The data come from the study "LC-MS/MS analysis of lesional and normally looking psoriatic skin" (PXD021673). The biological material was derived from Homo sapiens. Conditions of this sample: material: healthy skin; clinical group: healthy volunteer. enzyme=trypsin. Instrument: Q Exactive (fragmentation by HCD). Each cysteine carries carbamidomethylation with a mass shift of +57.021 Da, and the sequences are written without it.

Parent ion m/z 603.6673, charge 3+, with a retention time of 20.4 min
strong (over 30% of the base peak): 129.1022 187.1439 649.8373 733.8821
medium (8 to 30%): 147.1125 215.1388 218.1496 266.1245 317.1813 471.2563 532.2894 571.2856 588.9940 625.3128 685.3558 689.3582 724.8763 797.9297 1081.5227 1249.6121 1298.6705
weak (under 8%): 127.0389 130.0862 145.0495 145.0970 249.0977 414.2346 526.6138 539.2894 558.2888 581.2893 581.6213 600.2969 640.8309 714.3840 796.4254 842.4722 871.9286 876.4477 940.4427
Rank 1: TIKPAPETEKRPQDAK, probability 99%
Formula: C78H133N23O26 | Calculated mass: 1807.9792 Da | Precursor error: +0.5 ppm | Intensity explained: 70% | Bonds covered: 8 of 15 | Cleavage: one end was not made by the enzyme | Order taken from the database: T1-I2, P6-K10, P12-D14
Interpreted peaks: 147.11 is y(1); 218.15 is y(2); 558.29 is y(5); 714.38 is y(6); 1298.67 is y(11); 649.84 is y(11)²⁺; 685.36 is y(12)²⁺; 733.88 is y(13)²⁺; 797.93 is y(14)²⁺; 532.29 is y(14)³⁺; 215.14 is b(2); 796.43 is b(14)²⁺; 129.10 is y(1)-H2O; 130.09 is y(1)-NH3; 640.83 is y(11)-H2O²⁺; 724.88 is y(13)-H2O²⁺; 187.14 is a(2)